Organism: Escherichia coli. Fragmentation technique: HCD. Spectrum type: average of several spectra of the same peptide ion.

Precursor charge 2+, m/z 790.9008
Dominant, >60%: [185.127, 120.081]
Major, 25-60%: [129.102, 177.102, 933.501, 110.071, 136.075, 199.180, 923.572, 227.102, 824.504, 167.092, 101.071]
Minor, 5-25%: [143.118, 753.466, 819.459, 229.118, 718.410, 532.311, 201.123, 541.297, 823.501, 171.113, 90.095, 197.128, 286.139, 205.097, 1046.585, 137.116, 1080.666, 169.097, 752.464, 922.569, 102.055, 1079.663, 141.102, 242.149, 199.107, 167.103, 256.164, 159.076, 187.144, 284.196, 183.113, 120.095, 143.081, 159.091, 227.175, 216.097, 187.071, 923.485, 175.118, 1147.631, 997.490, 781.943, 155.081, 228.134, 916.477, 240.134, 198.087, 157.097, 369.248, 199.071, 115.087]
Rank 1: GFGGDTLNTSVYIAR[+10.0083]
P(correct): 99%
PTMs: a heavy SILAC label on R15 | Explained intensity: 34% | Cleavages seen: 10 of 14 | Protein match: 2-dehydro-3-deoxygluconokinase (kdgK, P37647) | Location: 25-39
Peak annotations: y1 = 185.127, y2 = 256.164, y3 = 369.248, y4 = 532.311, y6 = 718.410, y7 = 819.459, y8 = 933.501, y9 = 1046.585, y10 = 1147.631, b2 = 205.097, y8-NH3 = 916.477, a2 = 177.102, imm F = 120.081, imm Y = 136.075